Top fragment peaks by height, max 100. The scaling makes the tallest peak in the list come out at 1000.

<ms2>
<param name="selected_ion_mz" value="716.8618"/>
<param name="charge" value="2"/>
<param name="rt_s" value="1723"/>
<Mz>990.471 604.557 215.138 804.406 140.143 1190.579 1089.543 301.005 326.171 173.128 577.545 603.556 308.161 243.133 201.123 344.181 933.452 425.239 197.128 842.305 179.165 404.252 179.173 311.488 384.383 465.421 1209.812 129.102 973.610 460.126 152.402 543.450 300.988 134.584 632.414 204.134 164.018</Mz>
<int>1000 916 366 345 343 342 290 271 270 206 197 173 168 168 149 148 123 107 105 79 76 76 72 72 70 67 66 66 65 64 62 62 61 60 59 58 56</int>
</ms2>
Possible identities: {"EITVGESPSEK[Lactyl]GK": "90%"}
PTMs: lactylation on K11
Intensity explained: 54%
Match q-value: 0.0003
Protein: C-1-tetrahydrofolate synthase, cytoplasmic (LOC113209893, A0A6J1SRJ4)
Location: 547-559
Neutral mass: 1431.709 Da
Order taken from the database: E1-I2, S7-E10, G12-K13
Matched peaks:
mz,ion
129.102,y_1-H2O
173.128,int. TV-CO
201.123,int. TV
204.134,y_2
215.138,a_2
243.133,b_2
326.171,b_3-H2O
344.181,b_3
404.252,y_3
425.239,b_4-H2O
804.406,y_7
933.452,y_8
990.471,y_9
1089.543,y_10
1190.579,y_11

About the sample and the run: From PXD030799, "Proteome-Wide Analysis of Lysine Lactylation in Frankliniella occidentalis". The sample was obtained from Frankliniella sp. BIOUG14947-G11. Whole thrips ground in liquid nitrogen, urea lysis, TCA precipitation, trypsin digestion, anti-L-lactyllysine antibody immunoaffinity enrichment; nanoLC reversed-phase C18, 60 min gradient, Orbitrap data-dependent MS/MS (HCD). Sample details: material: whole insect; extract: anti-lactyllysine immunoaffinity enrichment. Protease for the digest: trypsin. Note that the data were acquired on Q Exactive HF with HCD fragmentation.